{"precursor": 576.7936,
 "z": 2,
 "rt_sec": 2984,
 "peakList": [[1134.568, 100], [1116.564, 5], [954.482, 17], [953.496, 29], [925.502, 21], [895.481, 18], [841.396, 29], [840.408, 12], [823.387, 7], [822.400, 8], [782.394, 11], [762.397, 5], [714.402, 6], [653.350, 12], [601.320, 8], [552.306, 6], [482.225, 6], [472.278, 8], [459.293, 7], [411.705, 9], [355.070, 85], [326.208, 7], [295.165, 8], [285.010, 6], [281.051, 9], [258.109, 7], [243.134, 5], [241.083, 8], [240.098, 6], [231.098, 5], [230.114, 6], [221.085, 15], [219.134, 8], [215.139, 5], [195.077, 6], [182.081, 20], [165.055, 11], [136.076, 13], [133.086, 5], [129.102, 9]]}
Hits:
* QEIETKEIY | 99%
Mods: none; Monoisotopic mass: 1151.5710 Da; Precursor mass error: +1.4 ppm; Bonds covered: 6 of 8; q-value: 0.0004; Protein match: Centriole and centriolar satellite protein OFD1 (OFD1, O75665); Organism: Homo sapiens; Order not shown by the fragments: Q1-E2, K6-E7
Peak assignments: y1 at 182.081, y2 at 295.165, y4 at 552.306, y5 at 653.350, y6 at 782.394, y7 at 895.481, b2 at 258.109, b2-H2O at 240.098, b2-NH3 at 241.083, b4-H2O at 482.225, b7-H2O at 840.408, b7-NH3 at 841.396, b8-H2O at 953.496, b8-NH3 at 954.482, a2 at 230.114, int IETK at 472.278, Imm-Y at 136.076

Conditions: The sample derives from Homo sapiens. The sample: material: primary tumor tissue (colon); clinical group: colorectal signet ring cell carcinoma; extract: HLA class I peptides (W6/32 immunoprecipitation). The peptides under study were measured in the absence of a protease digestion step. Recorded on Orbitrap Ascend.